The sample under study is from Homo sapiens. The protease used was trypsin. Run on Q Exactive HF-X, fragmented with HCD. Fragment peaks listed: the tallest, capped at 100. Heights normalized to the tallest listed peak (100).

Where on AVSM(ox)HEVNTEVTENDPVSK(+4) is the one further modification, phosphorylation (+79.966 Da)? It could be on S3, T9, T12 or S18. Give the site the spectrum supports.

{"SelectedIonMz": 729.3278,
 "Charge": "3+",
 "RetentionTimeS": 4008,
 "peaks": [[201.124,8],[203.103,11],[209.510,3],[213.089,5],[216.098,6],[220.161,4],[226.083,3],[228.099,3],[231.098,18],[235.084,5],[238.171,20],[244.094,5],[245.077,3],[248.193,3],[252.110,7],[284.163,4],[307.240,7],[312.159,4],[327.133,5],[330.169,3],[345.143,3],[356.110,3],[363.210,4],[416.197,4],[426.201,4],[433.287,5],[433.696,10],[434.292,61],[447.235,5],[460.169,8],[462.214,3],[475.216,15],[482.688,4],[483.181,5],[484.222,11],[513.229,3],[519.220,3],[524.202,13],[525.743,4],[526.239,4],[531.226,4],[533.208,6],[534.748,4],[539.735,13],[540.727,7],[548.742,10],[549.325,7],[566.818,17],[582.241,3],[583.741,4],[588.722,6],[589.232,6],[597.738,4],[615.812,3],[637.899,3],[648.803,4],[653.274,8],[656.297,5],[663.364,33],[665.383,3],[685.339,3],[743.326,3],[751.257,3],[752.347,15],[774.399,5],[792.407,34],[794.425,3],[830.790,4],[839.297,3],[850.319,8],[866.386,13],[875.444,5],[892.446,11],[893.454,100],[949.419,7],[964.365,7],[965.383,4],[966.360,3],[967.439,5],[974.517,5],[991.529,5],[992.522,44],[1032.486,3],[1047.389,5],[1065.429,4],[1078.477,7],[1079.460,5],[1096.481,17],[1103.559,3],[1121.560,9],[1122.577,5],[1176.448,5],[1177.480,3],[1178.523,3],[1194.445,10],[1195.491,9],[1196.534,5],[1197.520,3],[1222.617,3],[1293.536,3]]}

The ions b8^2 at 482.688, b7 at 850.319 and b8 at 964.365 fit S3 and not T9. The evidence from y8 at 893.454, y9 at 992.522 and b10 at 1194.445 fits S3 and not T12. The site that agrees with y4 at 434.292, y8 at 893.454 and y9 at 992.522 is S3 and not S18. Answer: S3 (AVS(ph)M(ox)HEVNTEVTENDPVSK(+4)).

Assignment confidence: high, 99%
What each peak is: 238.171 = y2 +SK(+4) | 434.292 = y4 +PV | 549.325 = y5 +D | 663.364 = y6 +N | 792.407 = y7 +E | 893.454 = y8 +T | 447.235 = y8^2 | 992.522 = y9 +V | 1121.560 = y10 +E | 1222.617 = y11 +T | 751.257 = b6 | 850.319 = b7 +V | 964.365 = b8 +N | 482.688 = b8^2 | 533.208 = b9^2 +T | 1194.445 = b10 +E | 597.738 = b10^2 | 1293.536 = b11 +V | 220.161 = y2-H2O | 774.399 = y7-H2O | 875.444 = y8-H2O | 974.517 = y9-H2O | 1103.559 = y10-H2O | 653.274 = b6-H3PO4 | 752.347 = b7-H3PO4 | 866.386 = b8-H3PO4 | 433.696 = b8-H3PO4^2 | 967.439 = b9-H3PO4 | 1047.389 = b9-H2O | 484.222 = b9-H3PO4^2 | 524.202 = b9-H2O^2 | 1096.481 = b10-H3PO4 | 1176.448 = b10-H2O | 548.742 = b10-H3PO4^2 | 588.722 = b10-H2O^2 | 648.803 = b12-H3PO4^2 | 201.124 = int. VT | 203.103 = int. TE-CO | 213.089 = int. DP | 216.098 = int. NT | 226.083 = int. EN-H2O | 231.098 = int. TE | 244.094 = int. EN | 284.163 = int. PVS | 312.159 = int. DPV | 327.133 = int. NDP | 330.169 = int. TEV | 345.143 = int. NTE | 426.201 = int. NDPV | 460.169 = int. TEND